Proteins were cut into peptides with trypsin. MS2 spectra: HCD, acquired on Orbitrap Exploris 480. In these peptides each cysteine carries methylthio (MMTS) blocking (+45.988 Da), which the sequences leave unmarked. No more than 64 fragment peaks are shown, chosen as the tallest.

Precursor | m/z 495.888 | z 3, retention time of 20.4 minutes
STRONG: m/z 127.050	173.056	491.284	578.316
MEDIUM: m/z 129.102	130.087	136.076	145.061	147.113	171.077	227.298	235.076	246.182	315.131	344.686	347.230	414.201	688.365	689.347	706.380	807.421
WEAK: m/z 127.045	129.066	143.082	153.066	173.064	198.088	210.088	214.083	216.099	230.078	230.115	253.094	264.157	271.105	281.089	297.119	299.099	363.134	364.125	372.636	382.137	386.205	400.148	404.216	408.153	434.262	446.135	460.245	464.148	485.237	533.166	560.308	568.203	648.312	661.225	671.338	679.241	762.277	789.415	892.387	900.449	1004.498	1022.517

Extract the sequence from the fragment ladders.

Precursor m/z = 495.888, charge = 3+, neutral mass = 1484.642 Da.

y ions in order from the C-terminus, measured from water plus a proton (19.018):
y1 147.113: +128.095 = K
y2 246.182: +99.069 = V
y3 347.230: +101.048 = T
y4 434.262: +87.032 = S
y5 491.284: +57.022 = G
y6 578.316: +87.032 = S
y7 706.380: +128.064 = Q
y8 807.421: +101.041 = T
y10 1022.517: +215.096 = tentatively N + T, or Q + S, order unknown
From the final y ion to the whole peptide (MH+): 463.13 = a gap, not read here

Reading the b ions from the N-terminus, with a proton (1.007) as the start:
b2 173.056: +172.049 = tentatively D + G, order unknown
b3 230.078: +57.022 = G
b5 464.148: +234.070 = tentatively M(+15.99) + S, order unknown
b7 679.241: +215.093 = tentatively N + T, or Q + S, order unknown

The steps fix <172.049>G<234.070><215.093>TQSGSTVK, where a mass stands for residues that they leave open.

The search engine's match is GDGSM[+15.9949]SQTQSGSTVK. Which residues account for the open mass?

172.049 Da is GD, whose residues add up to 172.048.
234.070 Da is SM[+15.9949], whose residues add up to 234.067.
215.093 Da is SQ, whose residues add up to 215.091.
The peptide's calculated mass is 1484.641 Da.

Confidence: 99%
What each peak is: 129.102 y1-H2O, 130.087 y1-NH3, 145.061 a2, 147.113 y1, 173.056 b2, 198.088 internal SQ-H2O, 216.099 internal SQ, 230.078 b3, 230.115 internal QT, 235.076 internal SM[+15.9949], 246.182 y2, 299.099 b4-H2O, 344.686 y7-H2O^2, 347.230 y3, 363.134 internal M[+15.9949]SQ, 400.148 b5-CH4SO, 404.216 y8^2, 434.262 y4, 446.135 b5-H2O, 464.148 b5, 491.284 y5, 533.166 b6-H2O, 560.308 y6-H2O, 578.316 y6, 661.225 b7-H2O, 679.241 b7, 688.365 y7-H2O, 689.347 y7-NH3, 706.380 y7, 762.277 b8-H2O, 789.415 y8-H2O, 807.421 y8, 1004.498 y10-H2O, 1022.517 y10